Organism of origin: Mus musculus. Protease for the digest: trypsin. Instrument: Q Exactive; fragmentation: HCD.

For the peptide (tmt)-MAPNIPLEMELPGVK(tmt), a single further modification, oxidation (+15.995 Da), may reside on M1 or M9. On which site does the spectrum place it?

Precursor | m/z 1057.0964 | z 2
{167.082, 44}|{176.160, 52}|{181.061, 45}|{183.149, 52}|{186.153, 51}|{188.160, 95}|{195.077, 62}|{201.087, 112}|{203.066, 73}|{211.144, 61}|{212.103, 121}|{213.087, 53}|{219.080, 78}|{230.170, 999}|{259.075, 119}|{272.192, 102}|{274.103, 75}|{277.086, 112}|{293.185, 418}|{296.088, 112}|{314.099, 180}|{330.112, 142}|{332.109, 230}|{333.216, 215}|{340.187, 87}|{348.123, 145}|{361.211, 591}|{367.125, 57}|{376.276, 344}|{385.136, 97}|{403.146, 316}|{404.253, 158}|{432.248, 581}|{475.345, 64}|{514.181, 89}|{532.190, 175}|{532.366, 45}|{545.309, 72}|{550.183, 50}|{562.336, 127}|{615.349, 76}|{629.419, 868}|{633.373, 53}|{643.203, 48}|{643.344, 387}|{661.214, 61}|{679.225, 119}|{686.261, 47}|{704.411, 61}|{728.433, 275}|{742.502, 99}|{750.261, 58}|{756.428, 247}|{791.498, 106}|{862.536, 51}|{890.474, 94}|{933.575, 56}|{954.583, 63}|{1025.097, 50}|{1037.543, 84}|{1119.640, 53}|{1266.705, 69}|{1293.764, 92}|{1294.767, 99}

A fit to b1 at 361.211, b2 at 432.248 and b4 at 643.344 is obtained with M9 and not with M1. The site of modification is M9; the peptide is (tmt)-MAPNIPLEM(ox)ELPGVK(tmt).

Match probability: 99%
What each peak is: 230.17 intact tag | 333.22 a1 | 340.19 internal-PLE | 361.21 b1 | 376.28 y1 | 404.25 a2 | 432.25 b2 | 475.35 y2 | 532.37 y3 | 615.35 a4 | 629.42 y4 | 643.34 b4 | 728.43 a5 | 742.50 y5 | 756.43 b5 | 954.58 y7-CH4SO | 1025.10 parent-CH4SO++ | 1293.76 y10-CH4SO | 1294.77 y10-CH4SO isotope